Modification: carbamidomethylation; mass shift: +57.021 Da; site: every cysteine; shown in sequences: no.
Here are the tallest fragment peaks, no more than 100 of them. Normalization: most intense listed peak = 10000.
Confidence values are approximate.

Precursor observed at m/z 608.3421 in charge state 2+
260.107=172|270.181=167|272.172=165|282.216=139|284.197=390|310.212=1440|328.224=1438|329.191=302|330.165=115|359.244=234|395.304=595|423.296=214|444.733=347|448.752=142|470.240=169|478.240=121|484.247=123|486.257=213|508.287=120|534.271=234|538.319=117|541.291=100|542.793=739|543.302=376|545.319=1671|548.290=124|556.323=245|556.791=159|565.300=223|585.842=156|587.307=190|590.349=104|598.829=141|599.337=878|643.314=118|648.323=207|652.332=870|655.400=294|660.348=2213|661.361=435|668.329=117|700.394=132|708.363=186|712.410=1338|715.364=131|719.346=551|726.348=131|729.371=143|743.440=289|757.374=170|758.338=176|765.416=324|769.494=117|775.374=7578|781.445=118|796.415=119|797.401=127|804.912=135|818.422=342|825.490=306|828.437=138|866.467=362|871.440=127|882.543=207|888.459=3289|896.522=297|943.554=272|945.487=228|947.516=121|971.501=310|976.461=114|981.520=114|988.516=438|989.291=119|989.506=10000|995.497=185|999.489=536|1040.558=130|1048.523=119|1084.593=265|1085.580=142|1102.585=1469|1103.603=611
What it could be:
1) ILTLN[Deamidated]DWIAR - 99%
Mods: deamidation on N5
Formula: C56H90N14O16
Theoretical neutral mass: 1214.6659 Da
Mass error: +3.1 ppm
Explained intensity: 67%
Bond coverage: 7 of 9
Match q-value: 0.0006
From protein: Transcription elongation factor GreA (greA, Q1D6X1)
Organism: Myxococcus xanthus
Marked peaks: y3 at 359.244, y4 at 545.319, y5 at 660.348, y6 at 775.374, y7 at 888.459, y7 2+ at 444.733, y8 at 989.506, y9 at 1102.585, b3 at 328.224, y5-NH3 at 643.314, y7-NH3 at 871.440, y8-H2O at 971.501, y9-H2O 2+ at 542.793, b3-H2O at 310.212, b4-H2O at 423.296, b5-H2O at 538.319, precursor-H2O 2+ at 599.337, TLN[Deamidated] internal at 330.165

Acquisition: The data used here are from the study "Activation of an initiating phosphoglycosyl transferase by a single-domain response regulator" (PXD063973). The sample was sourced from Myxococcus xanthus DK 1622. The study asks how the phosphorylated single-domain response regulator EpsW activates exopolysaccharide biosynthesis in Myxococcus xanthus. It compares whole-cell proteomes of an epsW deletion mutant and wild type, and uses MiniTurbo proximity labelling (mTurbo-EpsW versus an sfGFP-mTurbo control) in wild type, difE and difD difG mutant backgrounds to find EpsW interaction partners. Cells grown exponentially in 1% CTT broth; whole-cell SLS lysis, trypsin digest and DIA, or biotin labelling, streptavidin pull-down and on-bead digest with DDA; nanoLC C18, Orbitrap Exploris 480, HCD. Conditions of this sample: strain: DK1622 background; material: cells. Enzymatic digestion was performed using trypsin. MS/MS on Orbitrap Exploris 480, fragmentation by HCD.